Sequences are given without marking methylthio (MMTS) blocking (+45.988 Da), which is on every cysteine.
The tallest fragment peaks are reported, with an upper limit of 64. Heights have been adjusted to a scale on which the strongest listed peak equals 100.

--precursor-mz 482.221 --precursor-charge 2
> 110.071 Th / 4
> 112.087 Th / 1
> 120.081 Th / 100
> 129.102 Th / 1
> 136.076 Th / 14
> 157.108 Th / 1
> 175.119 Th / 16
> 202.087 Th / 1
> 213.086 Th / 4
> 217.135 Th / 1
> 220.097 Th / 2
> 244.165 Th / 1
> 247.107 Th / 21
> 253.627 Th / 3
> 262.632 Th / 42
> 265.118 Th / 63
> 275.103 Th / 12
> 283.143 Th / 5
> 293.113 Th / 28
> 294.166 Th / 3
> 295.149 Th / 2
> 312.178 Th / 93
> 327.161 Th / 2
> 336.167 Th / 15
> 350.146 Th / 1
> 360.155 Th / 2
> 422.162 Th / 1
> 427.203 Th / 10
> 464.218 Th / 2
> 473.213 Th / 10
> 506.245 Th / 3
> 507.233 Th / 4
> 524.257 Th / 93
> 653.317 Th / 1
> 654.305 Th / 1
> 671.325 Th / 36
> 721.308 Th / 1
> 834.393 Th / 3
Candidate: EYFPDHR
Confidence in the match: very strong, 99%
PTMs: none; Intensity explained: 94%; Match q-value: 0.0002; Protein match: Lanosterol synthase (Lss, P48450); Position in protein: 547-553; Protein's organism: Rattus norvegicus; Precursor neutral mass: 962.427 Da; Order not fixed by the main ion series: none
Annotation: 175.119 = y1+ +R; 312.178 = y2+ +H; 427.203 = y3+ +D; 524.257 = y4+ +P; 262.632 = y4++; 671.325 = y5+ +F; 336.167 = y5++; 834.393 = y6+ +Y; 293.113 = b2+ +EY; 157.108 = y1-H2O+; 294.166 = y2-H2O+; 295.149 = y2-NH3+; 506.245 = y4-H2O+; 507.233 = y4-NH3+; 253.627 = y4-H2O++; 653.317 = y5-H2O+; 654.305 = y5-NH3+; 327.161 = y5-H2O++; 275.103 = b2-H2O+; 265.118 = a2+; 473.213 = p-H2O++; 213.086 = internal PD; 350.146 = internal PDH; 360.155 = internal FPD; 110.071 = imm H; 112.087 = imm R-NH3; 120.081 = imm F; 136.076 = imm Y

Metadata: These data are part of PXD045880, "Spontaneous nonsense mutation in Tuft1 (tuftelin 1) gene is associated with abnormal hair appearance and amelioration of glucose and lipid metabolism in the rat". Sample source (organism): Rattus norvegicus. Recorded for this sample: strain: BXH6 recombinant inbred; material: liver; genotype: Tuft1 nonsense mutant. Enzymatic digestion was performed using trypsin. MS/MS on Orbitrap Exploris 480, fragmentation by HCD.